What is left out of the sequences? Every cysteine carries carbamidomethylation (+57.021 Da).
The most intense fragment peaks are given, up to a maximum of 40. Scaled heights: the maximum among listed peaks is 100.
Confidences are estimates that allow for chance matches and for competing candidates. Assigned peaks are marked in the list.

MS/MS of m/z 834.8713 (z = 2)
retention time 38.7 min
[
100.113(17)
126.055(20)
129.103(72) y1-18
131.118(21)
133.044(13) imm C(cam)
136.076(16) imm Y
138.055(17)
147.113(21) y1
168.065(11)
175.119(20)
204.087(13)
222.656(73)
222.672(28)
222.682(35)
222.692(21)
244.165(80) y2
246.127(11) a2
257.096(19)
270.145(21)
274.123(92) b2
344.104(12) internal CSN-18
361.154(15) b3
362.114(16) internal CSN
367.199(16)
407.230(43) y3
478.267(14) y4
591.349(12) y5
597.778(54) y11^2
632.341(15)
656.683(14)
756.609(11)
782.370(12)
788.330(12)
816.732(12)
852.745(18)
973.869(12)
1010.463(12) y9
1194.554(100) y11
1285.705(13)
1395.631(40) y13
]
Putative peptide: ICSNPSGCSDIAYPK [0.99]
Molecular formula: C69H109N19O25S2
Calculated mass: 1667.7283 Da
Mass error: -0.2 ppm
Explained intensity: 58%
Taxon: Homo sapiens
Stretches of unproven order: I1-C2, P5-S6, G7-D10

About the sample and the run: Source organism: Homo sapiens. Sample details: material: kidney tissue; method: LC-MS/MS, Q Exactive HF. The proteins were cleaved with trypsin. Fragmentation used: HCD.